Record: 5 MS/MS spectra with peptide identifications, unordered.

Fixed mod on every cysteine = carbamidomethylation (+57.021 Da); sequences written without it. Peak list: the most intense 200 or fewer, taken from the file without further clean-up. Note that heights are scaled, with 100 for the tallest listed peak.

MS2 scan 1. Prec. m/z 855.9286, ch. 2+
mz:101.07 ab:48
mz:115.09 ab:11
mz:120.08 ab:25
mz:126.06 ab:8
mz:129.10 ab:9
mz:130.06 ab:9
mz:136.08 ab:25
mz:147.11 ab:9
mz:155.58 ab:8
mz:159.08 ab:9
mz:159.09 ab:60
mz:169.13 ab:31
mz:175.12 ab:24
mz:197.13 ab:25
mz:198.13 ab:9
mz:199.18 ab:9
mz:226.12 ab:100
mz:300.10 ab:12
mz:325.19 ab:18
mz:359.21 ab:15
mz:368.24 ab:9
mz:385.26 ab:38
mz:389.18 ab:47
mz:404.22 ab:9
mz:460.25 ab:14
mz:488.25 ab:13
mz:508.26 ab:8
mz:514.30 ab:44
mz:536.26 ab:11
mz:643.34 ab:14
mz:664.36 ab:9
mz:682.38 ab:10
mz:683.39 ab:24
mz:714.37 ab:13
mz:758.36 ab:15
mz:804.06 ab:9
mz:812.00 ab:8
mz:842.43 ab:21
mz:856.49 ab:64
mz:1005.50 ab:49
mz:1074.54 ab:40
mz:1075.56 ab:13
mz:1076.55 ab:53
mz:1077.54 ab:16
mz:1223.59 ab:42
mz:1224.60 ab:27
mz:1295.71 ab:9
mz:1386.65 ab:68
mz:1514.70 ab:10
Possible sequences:
  VPQYFAYQAEEPLR [99%]
Monoisotopic mass: 1709.8413 Da
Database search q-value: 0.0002
Precursor neutral mass: 1709.843 Da
Order not fixed by the main ion series: V1-P2, P12-L13
Identified fragments: internal-PQ 226.12; y11 1386.65; y9 1076.55; y8 1005.50; Q immonium 101.07; internal-PQY 389.18; y4 514.30; y10 1223.59; y3 385.26; a2 169.13; Y immonium 136.08; b2 197.13; F immonium 120.08; y1 175.12; y7 842.43; b3 325.19; y5 643.34; a4 460.25; b4 488.25; y6 714.37; y12 1514.70; internal-PQ-CO 198.13; y3-NH3 368.24

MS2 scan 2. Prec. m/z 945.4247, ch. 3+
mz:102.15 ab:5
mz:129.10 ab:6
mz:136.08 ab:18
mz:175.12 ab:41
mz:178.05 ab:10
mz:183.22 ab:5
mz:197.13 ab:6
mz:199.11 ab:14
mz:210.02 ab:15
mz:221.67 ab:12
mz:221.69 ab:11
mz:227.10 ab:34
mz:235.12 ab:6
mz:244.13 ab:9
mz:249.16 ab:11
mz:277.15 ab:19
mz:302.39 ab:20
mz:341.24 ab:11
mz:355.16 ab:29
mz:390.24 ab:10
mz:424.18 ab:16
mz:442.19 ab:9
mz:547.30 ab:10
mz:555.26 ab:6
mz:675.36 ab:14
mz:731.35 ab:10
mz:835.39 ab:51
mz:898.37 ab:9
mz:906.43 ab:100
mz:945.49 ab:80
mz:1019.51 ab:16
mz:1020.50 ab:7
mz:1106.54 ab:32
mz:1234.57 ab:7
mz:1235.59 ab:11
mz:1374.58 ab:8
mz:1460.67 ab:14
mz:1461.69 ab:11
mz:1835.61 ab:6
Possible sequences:
  YLLFCM[Oxidation]ENSAEPEQSLACQCLVR [90%]
Monoisotopic mass: 2833.2543 Da
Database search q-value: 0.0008
Species: Bos taurus
Precursor neutral mass: 2833.252 Da
Order not fixed by the main ion series: Y1-L2, F4-E11, P12-Q14, C20-V22
Identified fragments: y7 906.43; y6 835.39; y1 175.12; internal-EP 227.10; y9 1106.54; internal-PEQ 355.16; b2 277.15; Y immonium 136.08; y8 1019.51; internal-EP-CO 199.11; y5 675.36; a2 249.16; b3 390.24; y4 547.30; b11 1374.58

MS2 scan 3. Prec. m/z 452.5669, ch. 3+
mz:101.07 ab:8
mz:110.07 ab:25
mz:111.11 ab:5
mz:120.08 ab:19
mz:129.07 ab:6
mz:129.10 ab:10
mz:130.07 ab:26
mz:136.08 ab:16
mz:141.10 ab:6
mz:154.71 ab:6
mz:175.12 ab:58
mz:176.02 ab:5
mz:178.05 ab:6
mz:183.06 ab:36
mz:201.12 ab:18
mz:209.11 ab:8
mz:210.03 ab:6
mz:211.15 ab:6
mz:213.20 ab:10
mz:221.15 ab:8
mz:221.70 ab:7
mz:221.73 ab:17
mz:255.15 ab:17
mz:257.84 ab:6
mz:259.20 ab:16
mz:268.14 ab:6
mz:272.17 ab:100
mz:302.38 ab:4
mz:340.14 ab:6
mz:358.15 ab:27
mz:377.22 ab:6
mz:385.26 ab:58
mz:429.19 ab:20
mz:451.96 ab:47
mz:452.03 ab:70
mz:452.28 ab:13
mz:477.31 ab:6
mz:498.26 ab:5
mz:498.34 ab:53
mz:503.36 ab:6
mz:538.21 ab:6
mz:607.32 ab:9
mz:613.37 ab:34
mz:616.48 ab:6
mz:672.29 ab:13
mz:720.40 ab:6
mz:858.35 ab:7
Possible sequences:
  GYHAWGADLLPR [99%]
Monoisotopic mass: 1354.6782 Da
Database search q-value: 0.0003
Precursor neutral mass: 1354.679 Da
Order not fixed by the main ion series: G1-H3, W5-G6
Identified fragments: y2 272.17; y1 175.12; y3 385.26; y4 498.34; y5 613.37; b3 358.15; H immonium 110.07; b4 429.19; y2-NH3 255.15; Y immonium 136.08; b6 672.29; internal-GA-CO 101.07; b8 858.35; internal-LP 211.15; b3-H2O 340.14; internal-GA 129.07

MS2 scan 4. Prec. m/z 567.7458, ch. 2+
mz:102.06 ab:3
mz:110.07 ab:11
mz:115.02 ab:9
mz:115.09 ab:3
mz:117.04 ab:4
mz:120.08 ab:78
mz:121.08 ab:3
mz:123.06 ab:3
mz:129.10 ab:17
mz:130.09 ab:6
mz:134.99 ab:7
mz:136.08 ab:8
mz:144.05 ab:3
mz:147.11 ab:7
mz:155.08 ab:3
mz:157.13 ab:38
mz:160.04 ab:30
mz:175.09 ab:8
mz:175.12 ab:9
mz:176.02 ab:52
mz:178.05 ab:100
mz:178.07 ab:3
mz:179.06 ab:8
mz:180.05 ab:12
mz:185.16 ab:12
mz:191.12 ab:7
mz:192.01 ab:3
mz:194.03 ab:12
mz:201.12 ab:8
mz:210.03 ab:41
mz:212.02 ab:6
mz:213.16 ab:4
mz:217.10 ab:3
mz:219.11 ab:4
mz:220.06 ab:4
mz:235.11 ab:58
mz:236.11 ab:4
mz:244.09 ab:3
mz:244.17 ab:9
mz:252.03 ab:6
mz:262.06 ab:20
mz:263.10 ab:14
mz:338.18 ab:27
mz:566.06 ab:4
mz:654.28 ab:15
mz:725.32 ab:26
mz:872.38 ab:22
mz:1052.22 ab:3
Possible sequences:
  DFFASNDYR [99%]
Monoisotopic mass: 1133.4778 Da
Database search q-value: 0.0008
Precursor neutral mass: 1133.477 Da
Order not fixed by the main ion series: D1-F2, S5-D7
Identified fragments: F immonium 120.08; a2 235.11; y2 338.18; y6 725.32; y7 872.38; y5 654.28; b2 263.10; y1 175.12; Y immonium 136.08; a2 iso1 236.11; F immonium iso1 121.08

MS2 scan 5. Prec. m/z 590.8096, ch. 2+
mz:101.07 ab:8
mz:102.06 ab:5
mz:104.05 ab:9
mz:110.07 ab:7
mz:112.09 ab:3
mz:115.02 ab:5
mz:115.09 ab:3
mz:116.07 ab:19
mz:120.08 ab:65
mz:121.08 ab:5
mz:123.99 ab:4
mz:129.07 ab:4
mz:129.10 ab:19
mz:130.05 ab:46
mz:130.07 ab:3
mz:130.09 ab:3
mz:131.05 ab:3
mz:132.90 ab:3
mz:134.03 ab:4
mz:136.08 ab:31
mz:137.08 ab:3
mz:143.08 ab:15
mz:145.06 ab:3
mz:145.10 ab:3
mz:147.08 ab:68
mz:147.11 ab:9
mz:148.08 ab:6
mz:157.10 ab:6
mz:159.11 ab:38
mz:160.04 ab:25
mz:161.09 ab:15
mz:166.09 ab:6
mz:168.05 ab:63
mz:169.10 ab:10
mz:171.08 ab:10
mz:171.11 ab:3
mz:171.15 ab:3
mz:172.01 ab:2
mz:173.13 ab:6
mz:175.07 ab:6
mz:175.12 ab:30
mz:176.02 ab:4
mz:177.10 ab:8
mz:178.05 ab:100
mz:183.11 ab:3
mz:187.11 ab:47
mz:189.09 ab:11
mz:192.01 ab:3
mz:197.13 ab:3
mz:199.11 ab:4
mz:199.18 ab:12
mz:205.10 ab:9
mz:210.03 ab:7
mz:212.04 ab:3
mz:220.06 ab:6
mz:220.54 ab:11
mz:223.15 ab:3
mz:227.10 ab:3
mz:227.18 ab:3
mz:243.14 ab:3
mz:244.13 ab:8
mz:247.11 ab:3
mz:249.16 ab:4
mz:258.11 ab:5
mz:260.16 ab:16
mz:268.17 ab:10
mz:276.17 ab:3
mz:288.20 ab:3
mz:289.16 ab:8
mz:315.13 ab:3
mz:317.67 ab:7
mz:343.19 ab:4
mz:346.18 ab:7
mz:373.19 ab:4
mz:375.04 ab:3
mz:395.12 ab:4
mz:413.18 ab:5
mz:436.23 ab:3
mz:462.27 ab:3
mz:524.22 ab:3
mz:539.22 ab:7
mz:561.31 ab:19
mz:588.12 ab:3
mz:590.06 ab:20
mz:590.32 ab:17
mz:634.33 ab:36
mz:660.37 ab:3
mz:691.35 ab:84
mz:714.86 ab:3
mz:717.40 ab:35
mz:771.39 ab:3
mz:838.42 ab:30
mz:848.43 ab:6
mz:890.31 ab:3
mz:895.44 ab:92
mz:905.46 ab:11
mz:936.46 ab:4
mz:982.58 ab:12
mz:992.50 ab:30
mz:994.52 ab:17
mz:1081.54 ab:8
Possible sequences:
  VSVGFGPTFNR [99%]
Monoisotopic mass: 1179.6037 Da
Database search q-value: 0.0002
Precursor neutral mass: 1179.605 Da
Order not fixed by the main ion series: P7-T8
Identified fragments: y8 895.44; y6 691.35; F immonium 120.08; b2 187.11; a2 159.11; y5 634.33; y7 838.42; y1 175.12; y9 994.52; b2-H2O 169.10; b3-H2O 268.17; y2 289.16; internal-SVG 244.13; y10 1081.54; y5(2+) 317.67; y6(2+) 346.18; F immonium iso1 121.08; b4 343.19; y3 436.23; R-NH3 immonium 112.09

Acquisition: For digestion, trypsin was used. Note that the instrument was Orbitrap Fusion. Processing: isotope clusters collapsed and converted to charge 1; other peaks left as measured.